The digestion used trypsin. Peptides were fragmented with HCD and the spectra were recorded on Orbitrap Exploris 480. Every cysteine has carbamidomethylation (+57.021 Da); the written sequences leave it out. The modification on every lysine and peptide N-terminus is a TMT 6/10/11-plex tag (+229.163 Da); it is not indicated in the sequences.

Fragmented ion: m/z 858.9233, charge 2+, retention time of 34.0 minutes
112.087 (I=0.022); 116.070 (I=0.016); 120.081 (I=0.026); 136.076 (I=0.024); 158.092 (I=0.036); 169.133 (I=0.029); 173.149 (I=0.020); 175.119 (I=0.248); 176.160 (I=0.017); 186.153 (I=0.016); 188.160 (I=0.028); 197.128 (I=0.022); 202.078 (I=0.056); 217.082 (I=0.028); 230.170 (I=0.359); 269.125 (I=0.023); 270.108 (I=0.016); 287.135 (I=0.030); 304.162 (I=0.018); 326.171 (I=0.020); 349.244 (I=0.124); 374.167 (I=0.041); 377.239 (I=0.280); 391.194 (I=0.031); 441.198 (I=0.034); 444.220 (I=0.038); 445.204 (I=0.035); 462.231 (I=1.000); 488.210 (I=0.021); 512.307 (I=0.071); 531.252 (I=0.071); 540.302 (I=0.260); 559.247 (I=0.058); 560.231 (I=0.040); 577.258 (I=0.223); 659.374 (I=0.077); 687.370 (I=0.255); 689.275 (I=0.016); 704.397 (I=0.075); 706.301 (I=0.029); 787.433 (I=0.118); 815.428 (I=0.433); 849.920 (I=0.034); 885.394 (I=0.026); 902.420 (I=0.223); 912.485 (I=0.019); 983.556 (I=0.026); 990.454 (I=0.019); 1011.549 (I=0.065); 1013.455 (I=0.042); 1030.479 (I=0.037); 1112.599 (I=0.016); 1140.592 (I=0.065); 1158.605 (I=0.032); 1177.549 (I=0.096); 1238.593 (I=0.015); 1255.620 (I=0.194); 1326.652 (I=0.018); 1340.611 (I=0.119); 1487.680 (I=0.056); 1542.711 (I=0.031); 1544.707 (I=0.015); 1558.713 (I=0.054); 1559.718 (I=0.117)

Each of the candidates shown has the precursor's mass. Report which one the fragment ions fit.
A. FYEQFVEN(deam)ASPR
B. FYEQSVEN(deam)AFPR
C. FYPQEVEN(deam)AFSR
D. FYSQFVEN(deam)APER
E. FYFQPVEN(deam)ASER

E, namely FYFQPVEN(deam)ASER. Matches (b and y ions) = 6 for A, 6 for B, 6 for C, 7 for D and 19 for E.

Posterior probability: 99%
Peak identities:
y4 462.23
b4 815.43
tag ion 230.17
b1 377.24
b2 540.30
b3 687.37
y1 175.12
y5 577.26
y8 902.42
b8 1255.62
a1 349.24
y11 1340.61
a4 787.43
y10 1177.55
a3 659.37
a2 512.31
b6 1011.55
b7 1140.59
y5-H2O 559.25
y9-NH3 1013.46
y3-NH3 374.17
y5-NH3 560.23
y4-H2O 444.22
y9 1030.48
y1-NH3 158.09
y4-NH3 445.20
internal-PVEN(deam) 441.20
prec-H2O++ 849.92
y3 391.19
y2-NH3 287.14
internal-PV-CO 169.13
y6 706.30
internal-SE 217.08
a6 983.56
imm. F 120.08
y8-NH3 885.39
imm. Y 136.08
imm. R-NH3 112.09
internal-PV 197.13
internal-PVE 326.17
b5 912.49
y2 304.16
b9 1326.65
a7 1112.60
y6-NH3 689.28
b8-NH3 1238.59